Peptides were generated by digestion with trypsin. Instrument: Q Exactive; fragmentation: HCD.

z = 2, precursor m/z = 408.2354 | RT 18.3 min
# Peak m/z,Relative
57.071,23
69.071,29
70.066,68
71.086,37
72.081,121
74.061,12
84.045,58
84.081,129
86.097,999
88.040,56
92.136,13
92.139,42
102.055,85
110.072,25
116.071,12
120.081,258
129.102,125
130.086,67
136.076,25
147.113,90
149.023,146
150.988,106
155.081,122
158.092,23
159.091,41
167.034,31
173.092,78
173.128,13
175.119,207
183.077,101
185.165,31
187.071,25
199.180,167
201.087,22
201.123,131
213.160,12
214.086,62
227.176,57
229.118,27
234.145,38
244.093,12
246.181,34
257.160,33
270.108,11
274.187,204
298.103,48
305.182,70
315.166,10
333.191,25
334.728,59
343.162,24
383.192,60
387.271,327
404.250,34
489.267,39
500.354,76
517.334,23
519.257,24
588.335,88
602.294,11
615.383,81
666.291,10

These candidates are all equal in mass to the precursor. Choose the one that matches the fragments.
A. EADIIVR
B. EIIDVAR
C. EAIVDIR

Best fit: A

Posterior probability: 0.99
Identified fragments: imm. L/I 86.097, y3 387.271, y1 175.119, y2 274.187, internal II-CO 199.180, internal DI-CO 201.123, imm. V 72.081, b2-H2O 183.077, a1 102.055, y5 615.383, a2 173.092, y4 500.354, imm. E-H2O 84.045, internal II 227.176, imm. D 88.040, b3-H2O 298.103, y2-NH3 257.160, internal IV-CO 185.165, internal DI 229.118, internal AD 187.071, y1-NH3 158.092, b2 201.087, internal IV 213.160